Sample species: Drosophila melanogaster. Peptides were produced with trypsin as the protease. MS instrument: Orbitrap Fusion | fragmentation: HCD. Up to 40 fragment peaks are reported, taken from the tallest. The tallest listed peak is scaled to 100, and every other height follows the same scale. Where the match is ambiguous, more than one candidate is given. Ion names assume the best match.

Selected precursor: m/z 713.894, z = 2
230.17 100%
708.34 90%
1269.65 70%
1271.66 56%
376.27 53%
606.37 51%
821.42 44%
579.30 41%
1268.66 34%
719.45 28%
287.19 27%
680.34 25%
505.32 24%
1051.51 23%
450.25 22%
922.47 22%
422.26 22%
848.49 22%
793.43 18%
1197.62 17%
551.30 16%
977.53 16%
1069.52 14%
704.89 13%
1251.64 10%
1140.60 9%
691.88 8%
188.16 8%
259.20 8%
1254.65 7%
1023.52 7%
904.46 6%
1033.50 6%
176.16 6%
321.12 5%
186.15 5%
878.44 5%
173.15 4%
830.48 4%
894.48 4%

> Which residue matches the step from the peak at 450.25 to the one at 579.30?
It works out to 129.05, which fits glutamate (E) (residue mass 129.04).

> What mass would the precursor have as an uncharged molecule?
Multiplying (m/z − 1.00728) by 2 gives a neutral mass of 1425.773 Da.

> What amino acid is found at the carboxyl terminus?
Lysine [K].

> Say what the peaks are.
y1 +K(tmt)	376.27
y2 +E	505.32
y3 +T	606.37
y4 +I	719.45
y5 +E	848.49
y6 +E	977.53
y7 +Y	1140.60
b1 +(tmt)-G	287.19
b2 +Y	450.25
b3 +E	579.30
b4 +E	708.34
b5 +I	821.42
b6 +T	922.47
b7 +E	1051.51
y5-H2O	830.48
b6-H2O	904.46
b7-H2O	1033.50
a1	259.20
a2	422.26
a3	551.30
a4	680.34
a5	793.43
a6	894.48
a7	1023.52
prec-H2O(2+)	704.89
tag ion	230.17

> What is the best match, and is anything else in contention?
(tmt)-GYEEITEK(tmt)
Certainty: 99%

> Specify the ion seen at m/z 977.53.
Ion: y6. m/z: 977.53. Corresponds to the last 6 residues (EEITEK), charge 1+.

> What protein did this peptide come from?
RE13429p (CG10634, Q8IGW2), residues 255 to 262 (shared; other genes: 1).

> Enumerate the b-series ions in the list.
b1, b2, b3, b4, b5, b6 and b7.

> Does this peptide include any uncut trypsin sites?
Missed sites: 0.